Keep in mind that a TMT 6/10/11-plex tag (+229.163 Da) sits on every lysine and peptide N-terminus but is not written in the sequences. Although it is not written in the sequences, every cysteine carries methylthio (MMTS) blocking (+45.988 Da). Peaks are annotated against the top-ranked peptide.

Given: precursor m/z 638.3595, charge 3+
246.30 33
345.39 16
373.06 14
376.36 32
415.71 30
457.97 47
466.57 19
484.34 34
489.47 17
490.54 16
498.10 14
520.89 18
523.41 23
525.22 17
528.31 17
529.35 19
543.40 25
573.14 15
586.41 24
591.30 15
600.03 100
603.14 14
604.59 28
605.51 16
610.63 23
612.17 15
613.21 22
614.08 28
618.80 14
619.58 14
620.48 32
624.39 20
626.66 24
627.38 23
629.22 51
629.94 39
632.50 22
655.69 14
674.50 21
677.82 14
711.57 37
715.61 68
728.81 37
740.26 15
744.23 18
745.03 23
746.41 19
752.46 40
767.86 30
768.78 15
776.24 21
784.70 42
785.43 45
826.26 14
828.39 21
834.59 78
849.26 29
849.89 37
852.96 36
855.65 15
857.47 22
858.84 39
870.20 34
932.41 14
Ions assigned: 246.30 is y2 +AR; 345.39 is y3 +V; 586.41 is y5 +QL; 715.61 is y6 +E; 614.08 is y12++; 857.47 is b7; 457.97 is b8++ +G; 543.40 is b10++ +GN; 600.03 is b11++ +I; 728.81 is b13++ +EQ; 785.43 is b14++ +L; 834.59 is b15++ +V; 870.20 is b16++ +A
Call: SGLAEGLGGNIEQLVAR - very high, 99%
Mods: only the fixed ones
Molecular formula: C79[13C]4H142N23[15N]O27
Calculated monoisotopic mass: 1912.0581 Da
Matched intensity: 32%
Bonds covered: 10 of 16
Organism: Homo sapiens

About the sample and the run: The sample derives from Homo sapiens. Protease used: trypsin. The measurements used Orbitrap Fusion Lumos as the mass spectrometer and CID for fragmentation. The fragment scans are low resolution (about ±0.5 m/z).